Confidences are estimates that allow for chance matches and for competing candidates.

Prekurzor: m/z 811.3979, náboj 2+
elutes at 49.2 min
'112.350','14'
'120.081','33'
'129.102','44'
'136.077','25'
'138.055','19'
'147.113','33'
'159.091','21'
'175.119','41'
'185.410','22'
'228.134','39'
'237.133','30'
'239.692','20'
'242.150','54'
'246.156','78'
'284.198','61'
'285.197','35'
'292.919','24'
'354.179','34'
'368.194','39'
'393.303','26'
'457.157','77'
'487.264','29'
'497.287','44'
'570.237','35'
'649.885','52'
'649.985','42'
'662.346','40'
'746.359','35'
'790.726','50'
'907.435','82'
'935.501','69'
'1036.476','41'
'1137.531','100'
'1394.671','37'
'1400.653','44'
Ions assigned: {"y1": 175.119, "y2": 246.156, "y6": 662.346, "y8": 907.435, "y9": 1036.476, "y10": 1137.531, "y13": 1394.671, "b2": 228.134, "b4-H2O": 368.194}
Likeliest peptide: INGTVTENMSLTDAR
Certainty: very high
Other possibilities: n/a
Modifications: none
Formula: C65H112N20O26S
Calculated mass: 1620.7777 Da
Mass error: +2.2 ppm
Share of listed intensity explained: 34%
Cleavages seen: 7 of 14
From protein: Tight junction protein 2 (Tjp2, Q9Z0U1)
Location: 333-347
Organism: Mus musculus

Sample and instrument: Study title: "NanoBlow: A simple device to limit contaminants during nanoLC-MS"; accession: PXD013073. Sample species: Mus musculus. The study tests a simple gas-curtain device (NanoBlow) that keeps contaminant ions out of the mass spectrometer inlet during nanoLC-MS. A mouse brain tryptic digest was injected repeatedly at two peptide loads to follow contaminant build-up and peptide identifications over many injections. Conditions of this sample: material: brain tryptic digest; dose: 100 ng peptide injected. Digested with trypsin. Recorded with HCD fragmentation (instrument: Q Exactive).